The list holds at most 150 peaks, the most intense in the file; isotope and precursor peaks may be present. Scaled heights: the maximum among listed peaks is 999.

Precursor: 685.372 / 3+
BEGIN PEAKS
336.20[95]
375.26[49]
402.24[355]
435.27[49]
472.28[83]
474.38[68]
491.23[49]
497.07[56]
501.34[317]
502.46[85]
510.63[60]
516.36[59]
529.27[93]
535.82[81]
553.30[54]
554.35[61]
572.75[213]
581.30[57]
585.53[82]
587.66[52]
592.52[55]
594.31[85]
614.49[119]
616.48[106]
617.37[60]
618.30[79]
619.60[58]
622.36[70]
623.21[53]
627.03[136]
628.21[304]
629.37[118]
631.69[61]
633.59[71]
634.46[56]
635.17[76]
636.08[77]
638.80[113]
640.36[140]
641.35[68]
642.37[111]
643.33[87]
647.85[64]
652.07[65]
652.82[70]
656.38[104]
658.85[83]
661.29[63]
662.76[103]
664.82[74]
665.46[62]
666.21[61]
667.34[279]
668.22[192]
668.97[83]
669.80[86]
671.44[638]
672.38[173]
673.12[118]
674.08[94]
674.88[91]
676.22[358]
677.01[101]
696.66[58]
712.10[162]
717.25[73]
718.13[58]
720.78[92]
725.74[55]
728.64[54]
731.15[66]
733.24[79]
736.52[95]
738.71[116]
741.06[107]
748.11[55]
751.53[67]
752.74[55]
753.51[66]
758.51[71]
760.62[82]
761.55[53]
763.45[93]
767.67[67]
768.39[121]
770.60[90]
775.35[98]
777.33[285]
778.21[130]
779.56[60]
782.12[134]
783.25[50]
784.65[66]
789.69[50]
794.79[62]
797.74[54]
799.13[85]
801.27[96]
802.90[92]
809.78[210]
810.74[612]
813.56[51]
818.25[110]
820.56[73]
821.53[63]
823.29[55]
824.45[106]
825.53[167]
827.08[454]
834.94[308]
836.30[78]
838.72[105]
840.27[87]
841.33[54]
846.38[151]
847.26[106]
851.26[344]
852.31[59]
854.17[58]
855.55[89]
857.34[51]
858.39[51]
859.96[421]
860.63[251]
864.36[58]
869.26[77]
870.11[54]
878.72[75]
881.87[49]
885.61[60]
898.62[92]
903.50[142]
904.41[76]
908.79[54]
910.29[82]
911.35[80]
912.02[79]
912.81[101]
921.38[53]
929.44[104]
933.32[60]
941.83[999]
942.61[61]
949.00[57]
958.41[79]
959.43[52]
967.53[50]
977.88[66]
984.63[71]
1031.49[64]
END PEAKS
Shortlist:
1. TAYVGSELYGKTLGIVGLGR	99%
Mods: none; Molecular formula: C93H152N24O28; Calculated mass: 2053.1208 Da; Backbone bonds with an ion: 12 of 19; Protein: D-3-phosphoglycerate dehydrogenase (serA, P35136); Residues: 129-148; Protein's organism: Bacillus subtilis; Stretches of unproven order: T1-A2, E7-Y9, G10-K11, T12-L13, L18-R20
Explained peaks:
* 402.24 = y4
* 501.34 = y5
* 614.49 = y6
* 671.44 = y7
* 885.61 = y9
* 535.82 = y11(2+)
* 738.71 = y14(2+)
* 782.12 = y15(2+)
* 810.74 = y16(2+)
* 859.96 = y17(2+)
* 941.83 = y18(2+)
* 628.21 = y18(3+)
* 336.20 = b3
* 435.27 = b4
* 585.53 = b11(2+)
* 827.08 = b16(2+)
* 855.55 = b17(2+)
* 502.46 = y5 isotope
* 672.38 = y7 isotope

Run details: Origin (species): Bacillus subtilis subsp. subtilis str. 168. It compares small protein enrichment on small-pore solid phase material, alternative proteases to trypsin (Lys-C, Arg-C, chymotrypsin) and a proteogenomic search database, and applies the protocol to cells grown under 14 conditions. Sample conditions: strain: 168 trp+; material: cells (intracellular proteins); extract: Arg-C digest; method: LTQ Orbitrap Elite, CID. The protease here was trypsin. Peptide fragmentation: CID. Fragment tolerance: 0.5 m/z.